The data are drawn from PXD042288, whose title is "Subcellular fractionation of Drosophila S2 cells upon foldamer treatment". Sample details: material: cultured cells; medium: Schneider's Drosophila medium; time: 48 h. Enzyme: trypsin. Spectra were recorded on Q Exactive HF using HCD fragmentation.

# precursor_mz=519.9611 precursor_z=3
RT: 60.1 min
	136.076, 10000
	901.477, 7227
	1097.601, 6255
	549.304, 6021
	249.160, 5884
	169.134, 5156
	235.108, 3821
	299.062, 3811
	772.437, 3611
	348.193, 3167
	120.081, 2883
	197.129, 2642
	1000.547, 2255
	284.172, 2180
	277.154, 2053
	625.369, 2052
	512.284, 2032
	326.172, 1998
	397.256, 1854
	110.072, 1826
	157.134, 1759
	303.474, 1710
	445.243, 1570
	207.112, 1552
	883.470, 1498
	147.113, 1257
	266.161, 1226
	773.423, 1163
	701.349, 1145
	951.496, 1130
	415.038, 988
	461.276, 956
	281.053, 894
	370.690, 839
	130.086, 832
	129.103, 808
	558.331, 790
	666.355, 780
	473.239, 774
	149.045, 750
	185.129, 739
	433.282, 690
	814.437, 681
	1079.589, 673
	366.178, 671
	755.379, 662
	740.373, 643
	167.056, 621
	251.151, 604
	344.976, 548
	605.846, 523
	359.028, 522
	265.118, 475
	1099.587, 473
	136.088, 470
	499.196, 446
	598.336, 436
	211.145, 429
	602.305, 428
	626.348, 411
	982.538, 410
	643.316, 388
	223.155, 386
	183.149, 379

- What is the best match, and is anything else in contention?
  IYALPVEFLDLHK
P(correct): 99%
Runners-up: none

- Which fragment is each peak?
  136.08: imm. Y
901.48: y7
1097.60: y9
549.30: y9^2
249.16: a2
169.13: int(PV-CO)
235.11: int(YA)
772.44: y6
348.19: b3
120.08: imm. F
197.13: int(PV)
1000.55: y8
284.17: y2
277.15: b2
625.37: y5
512.28: y4
326.17: int(PVE)
397.26: y3
110.07: imm. H
157.13: int(AL-CO)
445.24: int(YALP)
207.11: int(YA-CO)
883.47: y7-H2O
147.11: y1
266.16: y2-H2O
701.35: int(PVEFLD)
461.28: b4
130.09: y1-NH3
129.10: y1-H2O
558.33: b5
473.24: int(PVEF)
185.13: int(AL)
433.28: a4
1079.59: y9-H2O
366.18: int(DLH)
251.15: int(LH)
605.85: y10^2
211.15: int(LP)
982.54: y8-H2O
223.16: int(LH-CO)
183.15: int(LP-CO)

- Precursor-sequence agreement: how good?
  Calculated m/z: 519.9607; error: +0.8 ppm.